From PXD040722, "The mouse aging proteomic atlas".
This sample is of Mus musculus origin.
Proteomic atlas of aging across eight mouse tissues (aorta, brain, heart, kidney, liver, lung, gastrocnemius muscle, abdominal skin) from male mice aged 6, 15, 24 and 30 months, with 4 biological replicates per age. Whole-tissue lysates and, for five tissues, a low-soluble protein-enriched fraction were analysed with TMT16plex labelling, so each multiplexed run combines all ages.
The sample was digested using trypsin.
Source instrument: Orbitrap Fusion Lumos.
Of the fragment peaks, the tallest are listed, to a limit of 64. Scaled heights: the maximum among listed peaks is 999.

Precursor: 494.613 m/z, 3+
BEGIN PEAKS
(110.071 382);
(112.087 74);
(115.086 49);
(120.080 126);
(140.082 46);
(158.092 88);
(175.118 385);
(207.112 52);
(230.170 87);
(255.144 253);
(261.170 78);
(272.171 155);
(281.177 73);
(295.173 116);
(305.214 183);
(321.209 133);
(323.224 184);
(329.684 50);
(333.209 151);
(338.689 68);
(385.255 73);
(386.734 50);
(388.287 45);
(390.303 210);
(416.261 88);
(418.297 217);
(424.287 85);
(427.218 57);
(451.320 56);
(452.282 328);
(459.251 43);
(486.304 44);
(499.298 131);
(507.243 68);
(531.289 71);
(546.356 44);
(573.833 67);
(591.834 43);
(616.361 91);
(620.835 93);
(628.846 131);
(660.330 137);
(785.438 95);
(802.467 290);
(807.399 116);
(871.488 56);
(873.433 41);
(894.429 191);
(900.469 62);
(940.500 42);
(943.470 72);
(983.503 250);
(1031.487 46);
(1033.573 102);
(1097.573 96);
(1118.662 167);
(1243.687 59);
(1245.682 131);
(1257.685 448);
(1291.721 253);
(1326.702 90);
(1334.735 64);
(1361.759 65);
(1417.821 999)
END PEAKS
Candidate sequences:
* (tmtpro)-IM(ox)DRFNLPR: very strong
Modified residues: a TMTpro tag on the N-terminus and oxidation on M2; Formula: C59[13C]7H109N17[15N]2O17S; Theoretical neutral mass: 1480.8145 Da; Protein match: ATP-dependent RNA helicase DHX15 (Dhx15, O35286); Protein positions: 667-675; Organism: Mus musculus; Measured neutral mass: 1480.817 Da; Residues whose order the peaks leave open: R4-F5
Peak labels: y1 = 175.118; y2 = 272.171; y3 = 385.255; y4 = 499.298; y6 = 802.467; y7 2+ = 459.251; b1 = 418.297; b6 = 1097.573; y1-NH3 = 158.092; y2-NH3 = 255.144; y6-NH3 = 785.438; y7-NH3 = 900.469; b3-CH4SO = 616.361; b6-CH4SO = 1033.573; a1 = 390.303; immonium R-NH3 = 112.087; immonium F = 120.080; whole tag = 305.214